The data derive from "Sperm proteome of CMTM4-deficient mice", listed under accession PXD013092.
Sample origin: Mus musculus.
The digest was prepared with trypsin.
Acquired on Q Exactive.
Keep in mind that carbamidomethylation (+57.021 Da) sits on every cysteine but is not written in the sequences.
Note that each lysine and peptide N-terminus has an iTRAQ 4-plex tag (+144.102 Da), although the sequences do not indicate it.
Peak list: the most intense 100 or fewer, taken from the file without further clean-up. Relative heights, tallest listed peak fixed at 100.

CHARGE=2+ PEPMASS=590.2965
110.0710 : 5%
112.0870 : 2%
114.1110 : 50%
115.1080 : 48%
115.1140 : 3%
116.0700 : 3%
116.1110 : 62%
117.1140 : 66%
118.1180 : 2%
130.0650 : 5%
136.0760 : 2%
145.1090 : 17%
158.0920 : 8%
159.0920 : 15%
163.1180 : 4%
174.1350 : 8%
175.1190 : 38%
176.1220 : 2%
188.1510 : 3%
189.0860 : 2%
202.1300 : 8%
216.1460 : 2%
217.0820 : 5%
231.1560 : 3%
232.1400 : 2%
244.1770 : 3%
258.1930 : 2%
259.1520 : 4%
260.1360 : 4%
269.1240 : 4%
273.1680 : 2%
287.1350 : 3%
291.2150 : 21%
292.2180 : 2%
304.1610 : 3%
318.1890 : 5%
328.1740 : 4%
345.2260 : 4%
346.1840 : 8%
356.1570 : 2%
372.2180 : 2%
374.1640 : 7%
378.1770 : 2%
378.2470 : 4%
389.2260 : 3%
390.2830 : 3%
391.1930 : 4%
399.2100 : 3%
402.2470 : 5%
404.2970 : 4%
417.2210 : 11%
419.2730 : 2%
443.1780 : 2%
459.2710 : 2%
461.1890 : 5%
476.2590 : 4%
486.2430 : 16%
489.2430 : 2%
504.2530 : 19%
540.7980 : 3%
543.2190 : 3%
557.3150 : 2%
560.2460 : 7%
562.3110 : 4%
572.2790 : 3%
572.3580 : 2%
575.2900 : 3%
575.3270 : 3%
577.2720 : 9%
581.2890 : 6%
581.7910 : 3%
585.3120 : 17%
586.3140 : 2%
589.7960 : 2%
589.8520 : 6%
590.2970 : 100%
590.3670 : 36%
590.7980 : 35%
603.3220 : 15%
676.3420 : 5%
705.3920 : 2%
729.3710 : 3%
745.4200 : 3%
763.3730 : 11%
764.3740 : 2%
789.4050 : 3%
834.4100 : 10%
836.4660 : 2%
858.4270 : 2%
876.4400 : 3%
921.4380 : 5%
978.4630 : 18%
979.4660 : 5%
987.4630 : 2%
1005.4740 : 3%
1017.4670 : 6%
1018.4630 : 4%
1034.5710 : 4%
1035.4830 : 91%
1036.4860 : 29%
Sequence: GGSASVWSER
Match confidence: 99%
PTMs: only the fixed ones
Calculated mass: 1178.5802 Da
Mass error: -1.5 ppm
Intensity explained: 69%
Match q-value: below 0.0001
Source protein: Aldehyde dehydrogenase family 16 member A1 (Aldh16a1, Q571I9)
Neutral mass: 1178.578 Da
Residues whose order the peaks leave open: none
Peak labels: 112.0870 imm(R-NH3), 114.1110 tag reporter, 115.1080 tag reporter, 115.1140 tag reporter, 116.1110 tag reporter, 117.1140 tag reporter, 118.1180 tag reporter M+1, 145.1090 whole tag, 158.0920 y1-NH3, 159.0920 imm(W), 174.1350 a1, 175.1190 y1, 176.1220 y1 M+1, 189.0860 internal-SE-CO, 202.1300 b1, 217.0820 internal-SE, 231.1560 a2, 259.1520 b2, 287.1350 y2-NH3, 304.1610 y2, 318.1890 a3, 328.1740 b3-H2O, 346.1840 b3, 374.1640 y3-NH3, 389.2260 a4, 391.1930 y3, 399.2100 b4-H2O, 417.2210 b4, 476.2590 a5, 486.2430 b5-H2O, 504.2530 b5, 560.2460 y4-NH3, 575.3270 a6, 577.2720 y4, 581.2890 precursor-H2O++, 581.7910 precursor-H2O++ M+1, 585.3120 b6-H2O, 586.3140 b6-H2O M+1, 590.2970 precursor++, 590.7980 precursor++ M+1, 603.3220 b6, 676.3420 y5, 763.3730 y6, 764.3740 y6 M+1, 789.4050 b7, 834.4100 y7, 858.4270 b8-H2O, 876.4400 b8, 921.4380 y8, 978.4630 y9, 979.4660 y9 M+1, 987.4630 b9-H2O, 1005.4740 b9